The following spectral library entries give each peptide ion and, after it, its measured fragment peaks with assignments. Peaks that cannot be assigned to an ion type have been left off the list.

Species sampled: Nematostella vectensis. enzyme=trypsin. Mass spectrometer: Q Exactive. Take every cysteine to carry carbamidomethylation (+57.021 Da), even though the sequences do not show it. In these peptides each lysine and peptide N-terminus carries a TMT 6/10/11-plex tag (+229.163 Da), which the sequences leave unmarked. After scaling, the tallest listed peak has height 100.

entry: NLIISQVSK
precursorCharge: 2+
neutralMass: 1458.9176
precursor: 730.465
peak_list:
  101.071: 5  # immonium Q
  230.169: 100  # whole tag
  316.217: 6  # a1
  344.211: 40  # b1
  376.274: 24  # y1
  429.301: 15  # a2
  457.295: 33  # b2
  463.305: 21  # y2
  542.384: 6  # a3
  562.374: 10  # y3
  570.379: 32  # b3
  683.462: 13  # b4
  690.433: 6  # y4
  770.496: 3  # b5
  777.462: 18  # y5
  880.540: 3  # b6-18
  890.547: 18  # y6
  898.549: 5  # b6
  997.612: 4  # b7
  1003.631: 5  # y7
  1116.714: 4  # y8
Match confidence: near certain, 99%